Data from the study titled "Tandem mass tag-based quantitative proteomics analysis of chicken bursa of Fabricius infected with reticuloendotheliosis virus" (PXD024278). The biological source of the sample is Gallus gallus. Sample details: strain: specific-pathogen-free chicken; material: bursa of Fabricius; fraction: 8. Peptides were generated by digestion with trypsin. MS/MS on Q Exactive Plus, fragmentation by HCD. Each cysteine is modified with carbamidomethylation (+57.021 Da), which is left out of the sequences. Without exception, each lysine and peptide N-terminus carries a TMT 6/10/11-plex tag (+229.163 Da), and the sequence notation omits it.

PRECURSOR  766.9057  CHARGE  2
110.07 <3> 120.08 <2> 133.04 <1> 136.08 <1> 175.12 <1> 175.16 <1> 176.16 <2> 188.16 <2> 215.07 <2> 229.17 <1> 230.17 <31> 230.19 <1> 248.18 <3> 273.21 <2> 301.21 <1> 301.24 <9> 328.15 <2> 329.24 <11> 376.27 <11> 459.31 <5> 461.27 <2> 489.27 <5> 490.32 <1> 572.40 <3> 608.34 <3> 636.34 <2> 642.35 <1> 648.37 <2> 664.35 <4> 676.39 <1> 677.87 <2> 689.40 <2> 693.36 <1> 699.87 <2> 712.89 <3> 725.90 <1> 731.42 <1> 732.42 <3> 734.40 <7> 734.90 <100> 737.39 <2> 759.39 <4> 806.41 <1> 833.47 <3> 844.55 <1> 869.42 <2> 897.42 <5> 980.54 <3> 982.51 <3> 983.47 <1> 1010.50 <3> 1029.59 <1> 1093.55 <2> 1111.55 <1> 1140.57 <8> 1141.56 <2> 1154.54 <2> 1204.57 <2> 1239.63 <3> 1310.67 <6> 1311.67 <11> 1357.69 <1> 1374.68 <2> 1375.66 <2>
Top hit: VCFTCLM(ox)K
Confidence: firm
Formula: C61[13C]8H115N13[15N]2O17S3; Calculated mass: 1531.7967 Da; Intensity explained: 70%; Bonds covered: 7 of 7; Protein's organism: Gallus gallus; Order not shown by the fragments: none
Fragment annotation:
- 376.27: y1
- 1204.57: y7
- 329.24: b1
- 489.27: b2
- 636.34: b3
- 737.39: b4
- 897.42: b5
- 1010.50: b6
- 459.31: y2-CH4SO
- 572.40: y3-CH4SO
- 732.42: y4-CH4SO
- 833.47: y5-CH4SO
- 980.54: y6-CH4SO
- 1140.57: y7-CH4SO
- 301.24: a1
- 461.27: a2
- 608.34: a3
- 869.42: a5
- 982.51: a6
- 734.90: parent-CH4SO(2+)
- 120.08: imm. F
- 133.04: imm. C(cam)
- 230.17: whole tag